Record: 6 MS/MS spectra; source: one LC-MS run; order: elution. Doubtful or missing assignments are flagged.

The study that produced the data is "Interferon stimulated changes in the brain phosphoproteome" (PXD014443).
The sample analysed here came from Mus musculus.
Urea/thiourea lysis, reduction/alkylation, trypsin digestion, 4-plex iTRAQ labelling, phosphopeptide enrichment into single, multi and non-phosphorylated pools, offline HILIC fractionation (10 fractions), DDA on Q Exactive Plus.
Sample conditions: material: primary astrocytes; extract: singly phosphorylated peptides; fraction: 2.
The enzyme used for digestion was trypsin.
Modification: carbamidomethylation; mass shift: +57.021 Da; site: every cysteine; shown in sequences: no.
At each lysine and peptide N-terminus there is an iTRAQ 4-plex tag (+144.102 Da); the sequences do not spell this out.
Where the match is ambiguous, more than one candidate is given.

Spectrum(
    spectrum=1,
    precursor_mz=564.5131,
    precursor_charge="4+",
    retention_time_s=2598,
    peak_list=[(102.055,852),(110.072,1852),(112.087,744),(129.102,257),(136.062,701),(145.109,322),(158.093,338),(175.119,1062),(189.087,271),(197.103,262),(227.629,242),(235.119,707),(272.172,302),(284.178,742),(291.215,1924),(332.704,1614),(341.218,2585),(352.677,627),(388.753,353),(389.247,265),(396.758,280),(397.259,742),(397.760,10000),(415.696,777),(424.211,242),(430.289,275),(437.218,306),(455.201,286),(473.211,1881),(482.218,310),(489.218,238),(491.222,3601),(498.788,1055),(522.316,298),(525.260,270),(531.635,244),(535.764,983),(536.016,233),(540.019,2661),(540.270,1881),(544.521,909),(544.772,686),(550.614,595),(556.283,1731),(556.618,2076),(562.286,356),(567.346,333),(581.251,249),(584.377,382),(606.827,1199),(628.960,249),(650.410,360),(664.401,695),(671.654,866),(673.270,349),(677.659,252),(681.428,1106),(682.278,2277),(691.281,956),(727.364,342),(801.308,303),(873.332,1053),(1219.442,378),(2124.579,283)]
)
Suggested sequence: GSSDGRGS[+79.9663]DSESDLPHRK
Estimated probability: 98%
Fragment matches:
m/z 397.760: y5^2
m/z 491.222: b4
m/z 540.019: precursor-H3PO4^4
m/z 341.218: y4^2
m/z 682.278: b13-H3PO4^2
m/z 291.215: y1
m/z 473.211: b4-H2O
m/z 540.270: precursor-H3PO4^4+i
m/z 110.072: imm(H)
m/z 332.704: y4-NH3^2
m/z 606.827: y9^2
m/z 681.428: y4
m/z 498.788: y7^2
m/z 102.055: imm(E)
m/z 415.696: b8-H3PO4^2
m/z 112.087: imm(R-NH3)
m/z 284.178: y3-NH3^2
m/z 235.119: internal PH
m/z 664.401: y4-NH3
m/z 352.677: b6^2
m/z 584.377: y3
m/z 727.364: y12-H3PO4^2
m/z 567.346: y3-NH3
m/z 145.109: intact tag
m/z 430.289: y2-NH3
m/z 389.247: y5-NH3^2
m/z 581.251: b11-H3PO4^2

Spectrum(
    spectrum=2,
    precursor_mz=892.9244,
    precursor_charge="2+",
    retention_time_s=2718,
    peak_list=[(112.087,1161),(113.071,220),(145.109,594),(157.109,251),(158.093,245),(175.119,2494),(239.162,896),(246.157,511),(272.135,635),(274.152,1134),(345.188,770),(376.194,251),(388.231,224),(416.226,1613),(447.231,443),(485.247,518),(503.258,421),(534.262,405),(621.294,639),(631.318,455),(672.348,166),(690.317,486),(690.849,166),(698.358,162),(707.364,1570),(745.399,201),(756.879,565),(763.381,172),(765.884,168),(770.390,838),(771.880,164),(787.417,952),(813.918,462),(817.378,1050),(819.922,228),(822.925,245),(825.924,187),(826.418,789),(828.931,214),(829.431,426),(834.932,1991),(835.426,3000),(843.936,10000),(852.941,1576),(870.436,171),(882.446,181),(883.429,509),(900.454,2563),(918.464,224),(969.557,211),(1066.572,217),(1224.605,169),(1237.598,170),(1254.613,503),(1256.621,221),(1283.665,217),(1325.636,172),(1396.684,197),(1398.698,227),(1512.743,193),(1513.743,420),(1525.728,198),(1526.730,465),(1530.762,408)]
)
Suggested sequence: EAASQRPLS[+79.9663]SSASNR
Estimated probability: 95%
Fragment matches:
m/z 843.936: precursor-H3PO4^2
m/z 900.454: y9-H3PO4
m/z 175.119: y1
m/z 416.226: b3
m/z 707.364: y14-H3PO4^2
m/z 112.087: imm(R-NH3)
m/z 274.152: b1
m/z 787.417: b6
m/z 770.390: b6-NH3
m/z 345.188: b2
m/z 621.294: y6
m/z 272.135: y2-NH3
m/z 145.109: intact tag
m/z 756.879: b14-H3PO4^2
m/z 485.247: b4-H2O
m/z 246.157: a1
m/z 690.317: y7-H3PO4
m/z 631.318: b5
m/z 447.231: y4
m/z 503.258: b4
m/z 534.262: y5
m/z 376.194: y3
m/z 157.109: y1-H2O
m/z 158.093: y1-NH3
m/z 1398.698: b13-H3PO4
m/z 388.231: a3
m/z 1066.572: b9-H3PO4
m/z 1512.743: b14-H3PO4

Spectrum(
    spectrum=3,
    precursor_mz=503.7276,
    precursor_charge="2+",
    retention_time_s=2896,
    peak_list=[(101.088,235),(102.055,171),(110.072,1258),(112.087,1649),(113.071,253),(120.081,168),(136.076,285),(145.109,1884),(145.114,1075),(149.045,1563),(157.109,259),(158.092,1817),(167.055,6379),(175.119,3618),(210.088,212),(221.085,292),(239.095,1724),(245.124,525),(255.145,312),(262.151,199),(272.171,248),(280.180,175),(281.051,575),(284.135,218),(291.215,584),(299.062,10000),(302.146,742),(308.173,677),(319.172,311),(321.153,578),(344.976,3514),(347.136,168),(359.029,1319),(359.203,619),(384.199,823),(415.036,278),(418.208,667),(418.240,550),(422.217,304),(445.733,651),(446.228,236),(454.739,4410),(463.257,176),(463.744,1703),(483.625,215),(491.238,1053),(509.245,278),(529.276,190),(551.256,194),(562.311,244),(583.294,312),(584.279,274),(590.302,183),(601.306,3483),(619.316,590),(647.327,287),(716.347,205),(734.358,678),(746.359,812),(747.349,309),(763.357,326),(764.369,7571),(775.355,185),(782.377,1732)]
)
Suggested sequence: YGGS[+79.9663]VGSR
Estimated probability: 99%
Fragment matches:
m/z 454.739: precursor-H3PO4^2
m/z 175.119: y1
m/z 601.306: y7-H3PO4
m/z 145.109: intact tag
m/z 158.092: y1-NH3
m/z 112.087: imm(R-NH3)
m/z 491.238: b4-H3PO4
m/z 302.146: y3-NH3
m/z 734.358: b7-H3PO4
m/z 308.173: b1
m/z 418.240: y4
m/z 245.124: y2-NH3
m/z 319.172: y3
m/z 422.217: b3
m/z 647.327: b6-H3PO4
m/z 136.076: imm(Y)
m/z 157.109: y1-H2O
m/z 262.151: y2
m/z 590.302: b5-H3PO4
m/z 280.180: a1

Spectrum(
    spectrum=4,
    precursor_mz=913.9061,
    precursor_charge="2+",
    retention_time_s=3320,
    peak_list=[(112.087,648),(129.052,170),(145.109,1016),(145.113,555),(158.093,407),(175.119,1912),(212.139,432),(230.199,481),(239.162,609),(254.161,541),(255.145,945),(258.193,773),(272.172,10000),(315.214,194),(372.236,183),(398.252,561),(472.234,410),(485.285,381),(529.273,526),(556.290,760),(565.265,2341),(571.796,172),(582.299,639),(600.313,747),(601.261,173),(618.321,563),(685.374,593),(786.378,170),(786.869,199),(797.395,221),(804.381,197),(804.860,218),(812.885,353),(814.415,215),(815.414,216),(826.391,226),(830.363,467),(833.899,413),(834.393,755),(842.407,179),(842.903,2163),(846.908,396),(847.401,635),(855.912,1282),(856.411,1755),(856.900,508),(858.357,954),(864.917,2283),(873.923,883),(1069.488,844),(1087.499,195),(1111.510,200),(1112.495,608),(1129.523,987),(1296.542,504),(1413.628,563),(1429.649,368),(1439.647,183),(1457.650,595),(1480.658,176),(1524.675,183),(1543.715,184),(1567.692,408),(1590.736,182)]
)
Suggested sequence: LGT[+79.9663]SDGEEERQEPR
Estimated probability: 80%
Alternatives: LGTS[+79.9663]DGEEERQEPR, probability 15%
Fragment matches (best match):
m/z 272.172: y2
m/z 565.265: y9^2
m/z 864.917: precursor-H3PO4^2
m/z 175.119: y1
m/z 145.109: intact tag
m/z 1129.523: y9
m/z 255.145: y2-NH3
m/z 258.193: b1
m/z 600.313: b5-H3PO4
m/z 112.087: imm(R-NH3)
m/z 1112.495: y9-NH3
m/z 1457.650: b12-H3PO4
m/z 685.374: y5
m/z 398.252: b3-H3PO4
m/z 254.161: y2-H2O
m/z 529.273: y4
m/z 230.199: a1
m/z 472.234: y7^2
m/z 158.093: y1-NH3
m/z 485.285: b4-H3PO4
m/z 797.395: y6-NH3
m/z 815.414: y6+i
m/z 814.415: y6
m/z 1111.510: y9-H2O
m/z 315.214: b2
m/z 786.378: b7-H3PO4

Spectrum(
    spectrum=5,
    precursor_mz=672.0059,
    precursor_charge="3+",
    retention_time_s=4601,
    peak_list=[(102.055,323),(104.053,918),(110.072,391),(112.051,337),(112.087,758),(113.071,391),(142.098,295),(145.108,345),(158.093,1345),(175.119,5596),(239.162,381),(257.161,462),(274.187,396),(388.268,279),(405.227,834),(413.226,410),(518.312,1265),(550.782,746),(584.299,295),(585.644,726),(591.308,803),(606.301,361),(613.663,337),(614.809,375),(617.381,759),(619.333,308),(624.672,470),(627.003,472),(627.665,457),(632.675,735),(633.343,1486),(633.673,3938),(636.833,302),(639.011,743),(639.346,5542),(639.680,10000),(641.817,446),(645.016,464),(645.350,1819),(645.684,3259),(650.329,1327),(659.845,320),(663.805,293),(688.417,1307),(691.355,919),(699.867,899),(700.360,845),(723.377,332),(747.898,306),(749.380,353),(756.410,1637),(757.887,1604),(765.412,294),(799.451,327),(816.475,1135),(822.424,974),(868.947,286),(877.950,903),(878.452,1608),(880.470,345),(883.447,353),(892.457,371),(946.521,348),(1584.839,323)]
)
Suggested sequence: TRS[+79.9663]QSREEQAVLMVR
Estimated probability: 45%
Alternatives: TRSQS[+79.9663]REEQAVLMVR, probability 25%; T[+79.9663]RSQSREEQAVLMVR, probability 25%
Fragment matches (best match):
m/z 639.680: precursor-H3PO4^3+i
m/z 175.119: y1
m/z 639.346: precursor-H3PO4^3
m/z 756.410: b12-H3PO4^2
m/z 757.887: y13-H3PO4^2
m/z 158.093: y1-NH3
m/z 650.329: b10-H3PO4^2
m/z 688.417: y6
m/z 518.312: y4
m/z 816.475: y7
m/z 104.053: imm(M)
m/z 699.867: b11-H3PO4^2
m/z 405.227: y3
m/z 617.381: y5
m/z 112.087: imm(R-NH3)
m/z 550.782: b8-H3PO4^2
m/z 257.161: y2-NH3
m/z 274.187: y2
m/z 614.809: b9-H3PO4^2
m/z 145.108: intact tag
m/z 723.377: y12^2
m/z 799.451: y7-NH3
m/z 102.055: imm(E)
m/z 663.805: b9^2

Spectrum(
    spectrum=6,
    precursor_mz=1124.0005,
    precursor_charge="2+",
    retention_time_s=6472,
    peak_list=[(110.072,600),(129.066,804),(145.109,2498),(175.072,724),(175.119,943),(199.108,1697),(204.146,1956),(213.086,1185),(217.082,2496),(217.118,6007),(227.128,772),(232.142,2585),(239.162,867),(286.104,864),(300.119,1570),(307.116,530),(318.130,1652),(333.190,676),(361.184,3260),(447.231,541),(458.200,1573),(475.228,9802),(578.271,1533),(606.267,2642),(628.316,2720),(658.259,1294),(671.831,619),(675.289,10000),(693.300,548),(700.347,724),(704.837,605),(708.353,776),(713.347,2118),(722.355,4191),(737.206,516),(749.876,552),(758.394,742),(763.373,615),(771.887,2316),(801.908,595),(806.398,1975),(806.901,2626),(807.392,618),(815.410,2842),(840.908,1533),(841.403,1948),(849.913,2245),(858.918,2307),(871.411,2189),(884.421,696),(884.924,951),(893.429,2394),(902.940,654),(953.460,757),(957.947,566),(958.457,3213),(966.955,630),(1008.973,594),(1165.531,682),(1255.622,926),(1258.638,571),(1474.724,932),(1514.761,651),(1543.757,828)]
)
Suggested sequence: SENMS[+79.9663]PVLRDSTVSSSETP
Estimated probability: 99%
Fragment matches:
m/z 675.289: b5-H3PO4
m/z 475.228: b3
m/z 217.118: y2
m/z 722.355: b12-H3PO4^2
m/z 361.184: b2
m/z 815.410: b14-H3PO4^2
m/z 628.316: b10-H3PO4^2
m/z 606.267: b4
m/z 232.142: b1
m/z 145.109: intact tag
m/z 217.082: internal SE
m/z 771.887: b13-H3PO4^2
m/z 858.918: b15-H3PO4^2
m/z 871.411: b7-H3PO4
m/z 204.146: a1
m/z 199.108: y2-H2O
m/z 318.130: internal SET
m/z 458.200: b3-NH3
m/z 300.119: internal SET-H2O
m/z 578.271: a4
m/z 1474.724: y14
m/z 1255.622: b10-H3PO4
m/z 1543.757: y15-H3PO4
m/z 175.072: internal SS
m/z 1165.531: y11
m/z 333.190: a2
m/z 966.955: b17-H3PO4^2
m/z 671.831: b11-H3PO4^2
m/z 447.231: a3